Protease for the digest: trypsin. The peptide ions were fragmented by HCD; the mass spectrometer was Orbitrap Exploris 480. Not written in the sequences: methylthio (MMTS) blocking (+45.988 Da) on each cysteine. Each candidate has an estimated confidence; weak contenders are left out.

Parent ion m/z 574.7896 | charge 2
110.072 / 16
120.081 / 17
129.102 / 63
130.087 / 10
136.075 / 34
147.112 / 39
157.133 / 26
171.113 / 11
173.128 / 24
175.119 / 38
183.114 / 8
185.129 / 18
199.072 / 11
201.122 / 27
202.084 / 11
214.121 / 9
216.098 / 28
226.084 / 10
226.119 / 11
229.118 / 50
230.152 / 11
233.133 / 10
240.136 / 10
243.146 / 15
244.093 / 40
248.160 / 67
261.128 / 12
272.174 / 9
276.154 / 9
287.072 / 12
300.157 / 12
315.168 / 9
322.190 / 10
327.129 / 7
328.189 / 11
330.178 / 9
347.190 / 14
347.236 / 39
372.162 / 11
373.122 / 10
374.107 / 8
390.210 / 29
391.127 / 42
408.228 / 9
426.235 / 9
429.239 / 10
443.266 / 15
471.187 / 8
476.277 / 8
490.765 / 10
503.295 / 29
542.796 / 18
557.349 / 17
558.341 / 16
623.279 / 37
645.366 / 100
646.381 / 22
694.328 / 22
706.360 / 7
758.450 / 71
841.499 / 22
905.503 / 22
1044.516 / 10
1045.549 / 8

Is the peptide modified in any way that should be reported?
Yes, it carries oxidation on M3.

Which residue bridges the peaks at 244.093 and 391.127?
They sit 147.034 apart, and that matches methionine (M) with oxidation (residue mass 147.035).

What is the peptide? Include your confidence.
NEM(ox)IAAITNR
How sure: confident
Lower-ranked matches: none found

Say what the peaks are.
175.119  y1
390.210  y3
503.295  y4
645.366  y6
758.450  y7
244.093  b2
391.127  b3
226.084  b2-H2O
327.129  b3-CH4SO
373.122  b3-H2O
374.107  b3-NH3
216.098  a2

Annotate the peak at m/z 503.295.
Peak at m/z 503.295, assigned y4: the last 4 residues (ITNR), charge 1+.

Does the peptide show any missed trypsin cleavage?
The peptide contains none.

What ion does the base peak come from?
m/z 645.366 represents y6, namely the last 6 residues (AAITNR), charge 1+.

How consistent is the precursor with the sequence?
Using the theoretical m/z of 574.7901, one obtains an error of -0.8 ppm.